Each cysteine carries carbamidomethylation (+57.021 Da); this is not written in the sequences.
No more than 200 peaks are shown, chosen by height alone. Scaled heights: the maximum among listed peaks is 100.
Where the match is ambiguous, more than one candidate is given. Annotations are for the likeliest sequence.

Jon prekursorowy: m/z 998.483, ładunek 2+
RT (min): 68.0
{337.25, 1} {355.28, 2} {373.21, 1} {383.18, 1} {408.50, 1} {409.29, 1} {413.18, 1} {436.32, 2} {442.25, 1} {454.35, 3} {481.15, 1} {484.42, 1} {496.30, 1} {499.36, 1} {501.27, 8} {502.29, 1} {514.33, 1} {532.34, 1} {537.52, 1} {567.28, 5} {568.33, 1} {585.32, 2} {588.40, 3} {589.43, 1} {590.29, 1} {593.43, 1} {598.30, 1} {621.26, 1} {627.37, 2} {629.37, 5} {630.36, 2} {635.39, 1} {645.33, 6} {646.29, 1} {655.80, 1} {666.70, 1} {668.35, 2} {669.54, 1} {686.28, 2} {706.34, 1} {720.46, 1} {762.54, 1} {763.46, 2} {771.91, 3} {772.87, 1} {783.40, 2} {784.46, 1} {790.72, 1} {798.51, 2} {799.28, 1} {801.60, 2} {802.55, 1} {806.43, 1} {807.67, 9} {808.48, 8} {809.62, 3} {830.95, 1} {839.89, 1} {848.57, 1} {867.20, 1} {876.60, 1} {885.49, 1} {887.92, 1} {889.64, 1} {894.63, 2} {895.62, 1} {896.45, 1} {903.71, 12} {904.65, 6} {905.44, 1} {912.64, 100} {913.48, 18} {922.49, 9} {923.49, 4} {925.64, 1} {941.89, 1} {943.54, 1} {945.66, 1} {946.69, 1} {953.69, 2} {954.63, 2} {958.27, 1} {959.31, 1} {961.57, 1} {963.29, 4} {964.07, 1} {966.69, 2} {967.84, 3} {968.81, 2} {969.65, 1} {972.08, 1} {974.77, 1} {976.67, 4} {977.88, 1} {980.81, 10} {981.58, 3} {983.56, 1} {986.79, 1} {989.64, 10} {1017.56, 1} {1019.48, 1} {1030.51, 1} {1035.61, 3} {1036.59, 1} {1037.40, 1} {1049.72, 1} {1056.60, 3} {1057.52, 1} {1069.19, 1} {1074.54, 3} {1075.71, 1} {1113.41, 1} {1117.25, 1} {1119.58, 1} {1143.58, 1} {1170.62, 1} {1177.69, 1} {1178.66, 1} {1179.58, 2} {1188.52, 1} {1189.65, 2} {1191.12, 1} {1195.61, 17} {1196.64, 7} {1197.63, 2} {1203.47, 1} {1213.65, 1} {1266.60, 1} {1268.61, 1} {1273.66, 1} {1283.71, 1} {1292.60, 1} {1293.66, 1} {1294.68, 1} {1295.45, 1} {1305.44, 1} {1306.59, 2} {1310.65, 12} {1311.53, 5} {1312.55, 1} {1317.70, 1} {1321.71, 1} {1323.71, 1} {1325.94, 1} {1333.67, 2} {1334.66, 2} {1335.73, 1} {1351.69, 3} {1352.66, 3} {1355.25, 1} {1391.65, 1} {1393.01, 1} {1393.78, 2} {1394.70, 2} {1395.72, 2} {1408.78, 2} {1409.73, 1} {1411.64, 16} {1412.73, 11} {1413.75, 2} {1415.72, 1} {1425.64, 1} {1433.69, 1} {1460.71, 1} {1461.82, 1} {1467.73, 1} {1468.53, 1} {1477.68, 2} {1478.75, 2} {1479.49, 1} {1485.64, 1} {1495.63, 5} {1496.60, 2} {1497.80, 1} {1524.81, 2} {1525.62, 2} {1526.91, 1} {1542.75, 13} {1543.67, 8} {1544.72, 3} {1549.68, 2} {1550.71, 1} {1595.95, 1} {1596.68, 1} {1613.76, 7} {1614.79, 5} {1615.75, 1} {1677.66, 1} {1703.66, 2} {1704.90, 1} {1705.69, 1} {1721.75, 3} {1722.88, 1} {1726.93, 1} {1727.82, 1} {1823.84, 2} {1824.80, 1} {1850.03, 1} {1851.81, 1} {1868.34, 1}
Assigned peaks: 501.27: y4; 588.40: y5 +S; 645.33: y6 +G; 808.48: y7 +Y; 922.49: y8 +N; 1035.61: y9 +L; 1195.61: y10 +C; 1310.65: y11 +D; 1411.64: y12 +T; 1542.75: y13 +M; 771.91: y13^2+; 1613.76: y14 +A; 807.67: y14^2+; 912.64: y16^2+ +PL; 454.35: b5; 686.28: b7 +MT; 1074.54: b10 +DCL; 1351.69: b12 +NY; 1408.78: b13 +G; 1495.63: b14 +S; 1721.75: b16 +PE; 1393.78: y12-18; 1394.70: y12-17; 798.51: y14-18^2+; 903.71: y16-18^2+; 436.32: b5-18; 567.28: b6-18; 783.40: b8-18; 1056.60: b10-18; 1333.67: b12-18; 1477.68: b14-18; 989.64: precursor-18^2+; 502.29: y4 iso1; 568.33: b6-18 iso1; 589.43: y5 iso1; 646.29: y6 iso1; 784.46: b8-18 iso1; 809.62: y7 iso1; 923.49: y8 iso1; 1036.59: y9 iso1; 1057.52: b10-18 iso1; 1075.71: b10 iso1; 1196.64: y10 iso1; 1311.53: y11 iso1; 1352.66: b12 iso1; 1395.72: y12-17 iso1; 1409.73: b13 iso1; 1412.73: y12 iso1; 1496.60: b14 iso1; 1543.67: y13 iso1; 1614.79: y14 iso1; 1722.88: b16 iso1
Proposed peptides:
#1 ATPLAMTDCLNYGSPEKK (confidence 99%)
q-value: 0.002
Specificity: one end was not made by the enzyme

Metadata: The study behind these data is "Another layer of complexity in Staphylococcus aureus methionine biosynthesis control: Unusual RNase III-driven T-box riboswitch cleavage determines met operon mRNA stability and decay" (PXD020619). Source species: Staphylococcus aureus subsp. aureus str. Newman. Experimental condition: strain: Newman; material: cells; medium: chemically defined medium without methionine; treatment: methionine addition after methionine deprivation; dose: 10 mM methionine; time: 240 min after methionine addition; method: Orbitrap Elite, label-free. Proteins were digested with trypsin. Fragmentation | CID. Fragment m/z values are accurate only to about 0.5.